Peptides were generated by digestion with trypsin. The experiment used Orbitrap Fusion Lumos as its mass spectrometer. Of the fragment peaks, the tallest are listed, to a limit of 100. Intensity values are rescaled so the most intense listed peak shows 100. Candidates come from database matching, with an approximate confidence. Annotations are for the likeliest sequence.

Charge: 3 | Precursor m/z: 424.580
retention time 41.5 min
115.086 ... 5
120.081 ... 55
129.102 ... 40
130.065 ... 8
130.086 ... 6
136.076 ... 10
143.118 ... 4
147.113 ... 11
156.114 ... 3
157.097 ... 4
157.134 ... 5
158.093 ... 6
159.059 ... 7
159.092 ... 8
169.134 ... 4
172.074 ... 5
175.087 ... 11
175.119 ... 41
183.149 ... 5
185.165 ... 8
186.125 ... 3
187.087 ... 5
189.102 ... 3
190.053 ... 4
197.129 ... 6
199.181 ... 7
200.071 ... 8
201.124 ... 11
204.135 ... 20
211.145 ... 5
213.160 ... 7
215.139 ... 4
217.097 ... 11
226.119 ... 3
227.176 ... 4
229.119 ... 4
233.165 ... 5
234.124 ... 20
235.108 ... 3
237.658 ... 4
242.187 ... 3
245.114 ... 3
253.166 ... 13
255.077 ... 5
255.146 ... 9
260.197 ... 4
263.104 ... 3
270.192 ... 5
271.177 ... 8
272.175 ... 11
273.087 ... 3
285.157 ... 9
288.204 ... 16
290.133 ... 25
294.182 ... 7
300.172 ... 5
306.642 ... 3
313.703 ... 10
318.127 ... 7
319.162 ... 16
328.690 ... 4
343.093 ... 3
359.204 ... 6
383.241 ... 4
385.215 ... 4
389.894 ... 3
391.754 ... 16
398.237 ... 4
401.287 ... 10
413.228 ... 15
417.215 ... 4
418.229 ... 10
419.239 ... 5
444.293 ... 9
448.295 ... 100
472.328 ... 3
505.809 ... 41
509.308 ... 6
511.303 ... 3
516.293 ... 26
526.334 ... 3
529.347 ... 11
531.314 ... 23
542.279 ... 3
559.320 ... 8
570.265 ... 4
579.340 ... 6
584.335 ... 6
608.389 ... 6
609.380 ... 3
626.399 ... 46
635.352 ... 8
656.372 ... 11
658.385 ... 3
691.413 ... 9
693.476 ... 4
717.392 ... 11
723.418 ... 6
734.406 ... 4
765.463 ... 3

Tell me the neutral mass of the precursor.
Subtract 1.00728 from the m/z and multiply the result by 3: 1270.718 Da.

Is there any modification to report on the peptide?
The answer is no.

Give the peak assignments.
imm(F) (120.08), y1-NH3 (158.09), y1 (175.12), int PGA (226.12), a2 (234.12), y2-H2O (270.19), y2-NH3 (271.18), y2 (288.20), y6++ (313.70), y7-NH3++ (383.24), y7++ (391.75), y3 (401.29), y8++ (448.30), y4 (472.33), y9++ (505.81), y5 (529.35), y10++ (579.34), y6 (626.40)

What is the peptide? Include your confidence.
{"NFDLRPGAIIR": "very high"}

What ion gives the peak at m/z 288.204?
Peak m/z 288.204 -> y2: the last 2 residues (IR), charge 1+.

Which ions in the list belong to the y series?
y1, y2, y3, y4, y5, y6, y7, y8, y9 and y10.

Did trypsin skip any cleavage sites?
None.

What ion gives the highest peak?
Identity of m/z 448.295: y8++ - the last 8 residues (LRPGAIIR), charge 2+.